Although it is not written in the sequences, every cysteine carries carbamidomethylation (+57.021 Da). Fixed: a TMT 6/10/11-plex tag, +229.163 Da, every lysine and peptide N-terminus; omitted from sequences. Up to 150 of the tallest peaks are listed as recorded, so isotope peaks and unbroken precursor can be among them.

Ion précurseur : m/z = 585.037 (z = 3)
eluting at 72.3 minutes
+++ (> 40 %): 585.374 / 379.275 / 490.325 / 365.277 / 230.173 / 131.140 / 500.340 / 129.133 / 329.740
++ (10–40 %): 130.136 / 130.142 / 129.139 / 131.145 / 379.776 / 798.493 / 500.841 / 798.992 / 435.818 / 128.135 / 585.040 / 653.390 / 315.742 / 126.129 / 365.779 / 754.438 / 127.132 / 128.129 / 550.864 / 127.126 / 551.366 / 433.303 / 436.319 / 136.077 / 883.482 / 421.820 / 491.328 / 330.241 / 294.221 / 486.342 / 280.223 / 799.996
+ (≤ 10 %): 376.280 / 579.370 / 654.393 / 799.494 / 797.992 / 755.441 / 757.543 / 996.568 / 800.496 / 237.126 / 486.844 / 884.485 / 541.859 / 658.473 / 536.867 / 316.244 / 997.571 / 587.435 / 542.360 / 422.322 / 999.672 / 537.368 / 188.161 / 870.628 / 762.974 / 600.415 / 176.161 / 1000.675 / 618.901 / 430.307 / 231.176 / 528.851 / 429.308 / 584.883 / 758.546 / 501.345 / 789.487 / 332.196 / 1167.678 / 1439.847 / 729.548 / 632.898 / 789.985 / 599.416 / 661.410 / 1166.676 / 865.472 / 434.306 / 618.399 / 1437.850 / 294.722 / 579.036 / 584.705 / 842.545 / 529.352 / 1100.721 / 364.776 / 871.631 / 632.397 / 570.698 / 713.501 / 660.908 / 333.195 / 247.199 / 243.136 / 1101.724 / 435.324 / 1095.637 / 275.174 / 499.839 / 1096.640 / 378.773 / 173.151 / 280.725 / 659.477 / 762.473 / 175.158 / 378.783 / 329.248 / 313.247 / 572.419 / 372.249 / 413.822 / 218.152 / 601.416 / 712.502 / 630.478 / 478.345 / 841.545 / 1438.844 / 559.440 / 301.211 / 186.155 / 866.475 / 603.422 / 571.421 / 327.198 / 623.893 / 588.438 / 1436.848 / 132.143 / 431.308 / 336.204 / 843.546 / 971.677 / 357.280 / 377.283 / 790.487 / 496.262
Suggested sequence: KAVIETYGGK 0.99
Elemental formula: C72[13C]12H140N15[15N]3O21
Calculated monoisotopic mass: 1752.0754 Da
Matched intensity: 67%
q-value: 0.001
Protein match: tryptophan synthase (Dhaf_0861, B8FX38)
Position in protein: 174-183
Organism: Desulfitobacterium hafniense
Measured neutral mass: 1752.089 Da
Explained peaks: 126.129 = tag reporter; 127.126 = tag reporter; 127.132 = tag reporter; 128.129 = tag reporter; 128.135 = tag reporter; 129.133 = tag reporter; 129.139 = tag reporter; 130.136 = tag reporter; 130.142 = tag reporter; 131.140 = tag reporter; 131.145 = tag reporter; 132.143 = tag reporter isotope; 136.077 = imm(Y); 230.173 = whole tag; 231.176 = whole tag isotope; 243.136 = int. IE; 294.221 = b1(2+); 294.722 = b1(2+) isotope; 327.198 = y4(2+); 329.740 = b2(2+); 330.241 = b2(2+) isotope; 376.280 = y1; 377.283 = y1 isotope; 379.275 = b3(2+); 379.776 = b3(2+) isotope; 433.303 = y2; 434.306 = y2 isotope; 435.818 = b4(2+); 436.319 = b4(2+) isotope; 490.325 = y3; 491.328 = y3 isotope; 500.340 = b5(2+); 500.841 = b5(2+) isotope; 501.345 = b5(2+) 2nd isotope; 541.859 = b6-H2O(2+); 542.360 = b6-H2O(2+) isotope; 550.864 = b6(2+); 551.366 = b6(2+) isotope; 559.440 = a1; 579.036 = p-H2O(3+); 585.040 = p(3+); 587.435 = b1; 588.438 = b1 isotope; 630.478 = a2; 632.397 = b7(2+); 632.898 = b7(2+) isotope; 653.390 = y4; 654.393 = y4 isotope; 658.473 = b2; 659.477 = b2 isotope; 660.908 = b8(2+); 661.410 = b8(2+) isotope; 729.548 = a3; 754.438 = y5; 755.441 = y5 isotope; 757.543 = b3; 758.546 = b3 isotope; 865.472 = y6-H2O; 866.475 = y6-H2O isotope; 870.628 = b4; 871.631 = b4 isotope; 883.482 = y6; 884.485 = y6 isotope; 971.677 = a5; 996.568 = y7; 997.571 = y7 isotope; 999.672 = b5; 1000.675 = b5 isotope; 1095.637 = y8; 1096.640 = y8 isotope; 1100.721 = b6; 1101.724 = b6 isotope; 1166.676 = y9; 1167.678 = y9 isotope

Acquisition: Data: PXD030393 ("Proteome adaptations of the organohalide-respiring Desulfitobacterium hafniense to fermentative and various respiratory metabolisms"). The sample was obtained from Desulfitobacterium hafniense DCB-2. Sample conditions: strain: DCB-2; material: cells; extract: OFF-Gel peptide fraction; fraction: 11. Protein digestion was performed with trypsin. Instrument used: Orbitrap Fusion Lumos. Fragmentation used: HCD.